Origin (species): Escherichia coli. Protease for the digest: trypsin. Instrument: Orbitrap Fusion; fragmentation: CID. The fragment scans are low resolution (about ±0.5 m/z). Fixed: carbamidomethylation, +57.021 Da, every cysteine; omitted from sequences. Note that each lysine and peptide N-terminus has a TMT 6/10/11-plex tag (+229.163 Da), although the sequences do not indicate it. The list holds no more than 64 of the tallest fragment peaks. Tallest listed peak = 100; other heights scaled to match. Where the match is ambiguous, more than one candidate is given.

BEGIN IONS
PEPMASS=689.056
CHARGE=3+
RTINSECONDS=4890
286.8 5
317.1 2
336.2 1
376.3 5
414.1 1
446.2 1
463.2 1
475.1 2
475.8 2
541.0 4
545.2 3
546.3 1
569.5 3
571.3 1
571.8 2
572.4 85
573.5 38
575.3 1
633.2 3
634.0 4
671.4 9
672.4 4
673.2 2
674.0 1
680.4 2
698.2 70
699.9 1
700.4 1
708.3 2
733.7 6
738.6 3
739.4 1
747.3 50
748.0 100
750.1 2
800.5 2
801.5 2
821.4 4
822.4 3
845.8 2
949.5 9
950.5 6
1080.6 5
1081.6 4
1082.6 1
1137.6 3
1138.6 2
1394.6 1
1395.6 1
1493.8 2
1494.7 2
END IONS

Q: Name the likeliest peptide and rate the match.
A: {"VTDYLQMGQEVPVK": "very strong"}

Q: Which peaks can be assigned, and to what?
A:
  286.8 y3++
  376.3 y1
  541.0 b7++
  545.2 b3
  569.5 b8++
  572.4 y3
  573.5 y3 isotope
  633.2 b9++
  671.4 y4
  672.4 y4 isotope
  698.2 b10++
  708.3 b4
  747.3 b11++
  800.5 y5
  821.4 b5
  949.5 b6
  950.5 b6 isotope
  1080.6 b7
  1081.6 b7 isotope
  1137.6 b8
  1138.6 b8 isotope
  1394.6 b10
  1395.6 b10 isotope

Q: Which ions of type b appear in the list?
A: b3, b4, b5, b6, b7, b8, b9, b10 and b11.

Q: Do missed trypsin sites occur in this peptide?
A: Missed sites: 0.